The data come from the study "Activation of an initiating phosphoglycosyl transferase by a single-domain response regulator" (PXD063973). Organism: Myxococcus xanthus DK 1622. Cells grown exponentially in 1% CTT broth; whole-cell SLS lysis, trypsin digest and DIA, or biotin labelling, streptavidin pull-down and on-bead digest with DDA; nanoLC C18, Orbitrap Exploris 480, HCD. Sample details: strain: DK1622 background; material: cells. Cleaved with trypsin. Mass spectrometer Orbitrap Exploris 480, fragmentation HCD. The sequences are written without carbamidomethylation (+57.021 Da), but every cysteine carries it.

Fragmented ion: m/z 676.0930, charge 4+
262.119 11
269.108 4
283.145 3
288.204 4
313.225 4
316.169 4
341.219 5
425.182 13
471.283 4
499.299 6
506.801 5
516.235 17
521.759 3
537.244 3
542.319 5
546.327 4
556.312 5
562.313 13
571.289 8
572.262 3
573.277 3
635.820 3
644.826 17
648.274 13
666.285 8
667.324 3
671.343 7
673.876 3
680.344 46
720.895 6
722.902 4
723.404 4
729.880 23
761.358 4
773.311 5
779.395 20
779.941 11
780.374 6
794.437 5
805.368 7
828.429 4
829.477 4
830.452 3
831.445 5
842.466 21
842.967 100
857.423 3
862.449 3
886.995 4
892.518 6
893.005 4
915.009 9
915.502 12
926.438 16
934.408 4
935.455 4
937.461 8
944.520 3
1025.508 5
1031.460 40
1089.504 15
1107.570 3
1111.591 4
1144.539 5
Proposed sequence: HPDAISHLGGGVFAVVLPECQAEAAR (confidence 90%)
Chemical formula: C118H185N35O36S
Calculated mass: 2700.3442 Da
Explained intensity: 29%
Cleavages seen: 9 of 25
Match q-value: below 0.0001
Protein match: histidine kinase (MXAN_4640, Q1D3G7)
Location: 764-789
Protein's organism: Myxococcus xanthus
Precursor neutral mass: 2700.343 Da
Fragment ions: y7+ (805.368), y8+ (934.408), y9+ (1031.460), y9++ (516.235), y10+ (1144.539), b11++ (521.759), b12++ (571.289), b13++ (644.826), b14++ (680.344), b15++ (729.880), b13-H2O++ (635.820), b14-H2O++ (671.343)
Likely interfering peptide: NFYFLEM(ox)NTR [z=2] - b2+ (262.119), b3+ (425.182), y4+ (537.244), y5+ (666.285), y7+ (926.438), y8+ (1089.504)